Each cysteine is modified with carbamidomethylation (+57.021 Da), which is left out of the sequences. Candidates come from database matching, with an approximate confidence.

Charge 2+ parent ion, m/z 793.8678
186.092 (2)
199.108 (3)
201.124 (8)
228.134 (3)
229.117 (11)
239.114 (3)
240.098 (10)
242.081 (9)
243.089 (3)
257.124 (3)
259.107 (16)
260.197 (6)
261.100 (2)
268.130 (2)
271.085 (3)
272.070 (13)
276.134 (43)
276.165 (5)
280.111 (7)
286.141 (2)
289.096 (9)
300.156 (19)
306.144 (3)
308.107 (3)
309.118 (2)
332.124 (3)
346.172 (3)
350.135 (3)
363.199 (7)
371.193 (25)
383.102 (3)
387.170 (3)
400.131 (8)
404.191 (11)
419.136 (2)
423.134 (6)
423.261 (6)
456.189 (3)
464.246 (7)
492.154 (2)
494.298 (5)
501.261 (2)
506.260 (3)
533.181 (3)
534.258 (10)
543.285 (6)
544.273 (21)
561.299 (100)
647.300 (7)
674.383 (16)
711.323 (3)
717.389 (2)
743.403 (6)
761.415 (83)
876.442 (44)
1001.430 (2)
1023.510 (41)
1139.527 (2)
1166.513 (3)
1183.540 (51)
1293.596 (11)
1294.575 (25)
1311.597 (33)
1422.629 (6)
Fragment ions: {"276.165": "y2", "363.199": "y3", "464.246": "y4", "561.299": "y5", "674.383": "y6", "761.415": "y7", "876.442": "y8", "1023.510": "y9", "1183.540": "y10", "1311.597": "y11", "276.134": "b2", "404.191": "b3", "346.172": "y3-NH3", "543.285": "y5-H2O", "544.273": "y5-NH3", "743.403": "y7-H2O", "1166.513": "y10-NH3", "1293.596": "y11-H2O", "1294.575": "y11-NH3", "647.300": "y11-H2O(2+)", "1422.629": "y12-NH3", "711.323": "y12-H2O(2+)", "259.107": "b2-NH3", "387.170": "b3-NH3", "199.108": "PT internal", "201.124": "SL internal", "257.124": "QQ internal", "261.100": "QC-CO internal", "268.130": "PTS-H2O internal", "280.111": "CF-CO internal", "286.141": "PTS internal", "289.096": "QC internal", "308.107": "CF internal", "332.124": "FDS-H2O internal", "350.135": "FDS internal", "423.134": "CFD internal"}
Peptide: FQQCFDSLPTSTR (very strong)
Formula: C68H103N19O23S
Error: +1.0 ppm
Cleavages seen: 10 of 12
Protein: EF-hand domain-containing protein (LMXM_36_6730, E9AUA8)
Position in protein: 204-216
Species: Leishmania mexicana
Stretches of unproven order: F1-Q2, T12-R13

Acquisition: The biological material was derived from Leishmania mexicana MHOM/GT/2001/U1103. Sample details: strain: MHOM/GT/2001/U1103 Cas9 T7; material: flagellar skeletons (axonemes) of promastigotes; genotype: parental (Cas9 T7); extract: detergent- and salt-insoluble flagellar skeleton fraction. Cleaved with trypsin. For these measurements the instrument was Q Exactive and fragmentation was done by HCD.